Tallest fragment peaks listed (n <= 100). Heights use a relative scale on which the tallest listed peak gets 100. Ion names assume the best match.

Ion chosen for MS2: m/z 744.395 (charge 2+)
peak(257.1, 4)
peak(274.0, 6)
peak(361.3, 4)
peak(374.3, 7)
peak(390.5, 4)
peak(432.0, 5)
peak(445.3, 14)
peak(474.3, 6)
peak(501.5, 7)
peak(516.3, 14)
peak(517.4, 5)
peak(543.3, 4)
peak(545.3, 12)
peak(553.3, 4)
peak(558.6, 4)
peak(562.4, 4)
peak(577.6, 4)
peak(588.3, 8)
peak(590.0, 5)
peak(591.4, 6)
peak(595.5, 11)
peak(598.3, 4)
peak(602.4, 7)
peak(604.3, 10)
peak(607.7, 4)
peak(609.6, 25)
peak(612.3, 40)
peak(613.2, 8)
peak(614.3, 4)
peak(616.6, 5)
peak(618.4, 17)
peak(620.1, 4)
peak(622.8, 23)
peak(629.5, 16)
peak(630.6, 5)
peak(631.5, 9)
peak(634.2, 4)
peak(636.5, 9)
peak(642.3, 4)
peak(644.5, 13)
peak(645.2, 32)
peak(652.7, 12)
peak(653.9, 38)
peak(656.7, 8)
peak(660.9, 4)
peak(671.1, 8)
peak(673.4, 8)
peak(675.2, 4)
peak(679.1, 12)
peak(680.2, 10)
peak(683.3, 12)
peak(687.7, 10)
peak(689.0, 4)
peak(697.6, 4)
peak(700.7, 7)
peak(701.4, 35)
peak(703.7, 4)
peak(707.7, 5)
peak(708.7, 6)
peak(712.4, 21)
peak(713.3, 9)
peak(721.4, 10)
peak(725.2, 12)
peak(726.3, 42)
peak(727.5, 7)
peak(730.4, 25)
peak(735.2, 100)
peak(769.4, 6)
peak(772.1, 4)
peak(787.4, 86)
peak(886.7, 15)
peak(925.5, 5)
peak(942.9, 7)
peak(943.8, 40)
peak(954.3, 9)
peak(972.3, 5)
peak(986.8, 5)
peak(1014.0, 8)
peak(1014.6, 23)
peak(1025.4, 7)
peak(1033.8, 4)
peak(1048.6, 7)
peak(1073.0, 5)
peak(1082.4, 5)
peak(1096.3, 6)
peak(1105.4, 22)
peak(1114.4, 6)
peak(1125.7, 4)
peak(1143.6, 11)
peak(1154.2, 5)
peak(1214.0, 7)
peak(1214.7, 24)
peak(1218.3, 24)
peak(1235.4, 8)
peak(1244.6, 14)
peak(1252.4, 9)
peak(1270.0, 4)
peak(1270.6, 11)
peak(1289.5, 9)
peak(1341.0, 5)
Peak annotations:
735.2,prec-H2O^2+
787.4,y9
943.8,y11
701.4,b7
730.4,y8
1214.7,y14
1014.6,y12
629.5,y7
886.7,y10
516.3,y6
445.3,y5
545.3,b5
679.1,y15-H2O^2+
683.3,b7-H2O
1143.6,y13
1270.6,b14
673.4,a7
602.4,b6
374.3,y4
474.3,b4
630.6,y7 iso1
925.5,y11-H2O
1125.7,y13-H2O
Match: LC[Carbamidomethyl]AEAGVGTIAAGVAK [near certain]
PTMs: carbamidomethylation on C2 | Monoisotopic mass: 1486.7814 Da | Explained intensity: 41% | Protein match: Ferredoxin-dependent glutamate synthase 1 (gltB_2, A0A136WEB2) | Species: Anaerotignum neopropionicum | Neutral mass: 1486.775 Da

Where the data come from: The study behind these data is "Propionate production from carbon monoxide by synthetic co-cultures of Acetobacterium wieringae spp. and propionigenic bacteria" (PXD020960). Species in the dataset: Acetobacterium wieringae and Anaerotignum neopropionicum DSM 3847. Sample conditions: strain: Acetobacterium wieringae strain JM + Anaerotignum neopropionicum DSM 3847; material: cell pellet; treatment: carbon monoxide with 20 mM acetate; medium: basal medium with 1 mM formate, 0.1 g/L yeast extract, 20 mM acetate, CO/N2/CO2 (50:30:20) headspace; time: day 15; extract: SDS lysate, in-gel trypsin digest; fraction: gel slice 1. The proteins had been digested by trypsin. These are CID spectra acquired on LTQ Orbitrap. Fragment masses are of low resolution, good to about 0.5 m/z.